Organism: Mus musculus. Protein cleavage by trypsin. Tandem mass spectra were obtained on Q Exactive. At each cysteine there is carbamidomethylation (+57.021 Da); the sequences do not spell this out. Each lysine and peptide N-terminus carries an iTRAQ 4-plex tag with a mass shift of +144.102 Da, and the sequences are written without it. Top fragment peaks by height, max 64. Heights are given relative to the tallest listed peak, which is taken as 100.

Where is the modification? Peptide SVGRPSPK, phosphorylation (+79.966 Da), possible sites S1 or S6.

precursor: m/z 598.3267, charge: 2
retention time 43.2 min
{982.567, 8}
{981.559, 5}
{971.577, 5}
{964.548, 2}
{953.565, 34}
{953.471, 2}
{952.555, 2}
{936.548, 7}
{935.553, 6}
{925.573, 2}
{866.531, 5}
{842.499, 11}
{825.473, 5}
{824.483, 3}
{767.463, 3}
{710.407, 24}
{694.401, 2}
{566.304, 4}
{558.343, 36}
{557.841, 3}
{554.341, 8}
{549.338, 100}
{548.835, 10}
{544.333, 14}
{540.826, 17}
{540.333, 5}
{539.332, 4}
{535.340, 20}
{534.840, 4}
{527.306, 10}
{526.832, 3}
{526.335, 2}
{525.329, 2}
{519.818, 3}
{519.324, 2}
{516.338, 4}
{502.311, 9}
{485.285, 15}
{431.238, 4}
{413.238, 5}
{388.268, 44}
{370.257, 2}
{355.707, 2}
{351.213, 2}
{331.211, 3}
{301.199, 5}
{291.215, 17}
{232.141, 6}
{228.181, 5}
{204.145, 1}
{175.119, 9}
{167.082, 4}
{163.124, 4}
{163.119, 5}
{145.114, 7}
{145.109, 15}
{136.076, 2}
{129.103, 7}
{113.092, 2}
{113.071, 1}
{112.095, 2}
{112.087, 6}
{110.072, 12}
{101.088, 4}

Agreement with b1 at 232.141, b2 at 331.211 and b4 at 544.333 is found for S6 but not for S1. site: S6 | peptide: SVGRPS(+79.97)PK.

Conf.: 99%
Fragment assignments: {"immonium R-NH3": 112.087, "whole tag": 145.109, "a1": 204.145, "b1": 232.141, "y1": 291.215, "b2": 331.211, "b6-H3PO4^2": 355.707, "y2-H2O": 370.257, "y2": 388.268, "a4": 516.338, "b4-NH3": 527.306, "b4": 544.333, "p-H3PO4^2": 549.338, "y4-H3PO4": 554.341, "b6-H3PO4": 710.407, "y6-H3PO4": 767.463, "y7-H3PO4": 866.531}